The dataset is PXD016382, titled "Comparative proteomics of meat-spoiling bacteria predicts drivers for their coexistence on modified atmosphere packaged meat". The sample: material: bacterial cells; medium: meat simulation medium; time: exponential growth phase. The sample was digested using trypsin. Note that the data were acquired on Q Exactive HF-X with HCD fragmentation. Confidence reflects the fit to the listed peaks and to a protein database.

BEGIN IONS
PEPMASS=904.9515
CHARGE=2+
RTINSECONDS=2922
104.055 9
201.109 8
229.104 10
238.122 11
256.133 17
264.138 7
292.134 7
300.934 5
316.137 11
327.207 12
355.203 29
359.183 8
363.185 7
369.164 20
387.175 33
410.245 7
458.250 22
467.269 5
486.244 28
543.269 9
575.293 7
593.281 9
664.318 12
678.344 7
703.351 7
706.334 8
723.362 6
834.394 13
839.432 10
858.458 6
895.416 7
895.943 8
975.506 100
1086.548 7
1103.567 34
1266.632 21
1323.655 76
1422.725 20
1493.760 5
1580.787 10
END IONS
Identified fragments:
363.185,y3 +MGR
593.281,y5 +TE
664.318,y6 +A
975.506,y9 +PTL
1103.567,y10 +Q
1266.632,y11 +Y
1323.655,y12 +G
1422.725,y13 +V
1493.760,y14 +A
1580.787,y15 +S
839.432,y16++ +P
229.104,b2 +MP
316.137,b3 +S
387.175,b4 +A
486.244,b5 +V
543.269,b6 +G
706.334,b7 +Y
834.394,b8 +Q
1086.548,y10-NH3
703.351,y13-NH3++
369.164,b4-H2O
201.109,a2
458.250,a5
895.943,prec-H2O++
238.122,int. PSA-H2O
256.133,int. PSA
264.138,int. YQ-CO
292.134,int. YQ
355.203,int. PSAV
575.293,int. PSAVGY
104.055,immonium M
Top hit: MPSAVGYQPTLATEMGR
Chance of being right: 99%
Calculated monoisotopic mass: 1807.8597 Da
Mass error: +15.9 ppm
Intensity explained: 90%
Protein match: ATP synthase subunit beta (atpD, A0A2X0QPK8)
Protein positions: 274-290
Neutral mass: 1807.888 Da
Residues the ladder does not order: P9-L11, T13-E14, M15-R17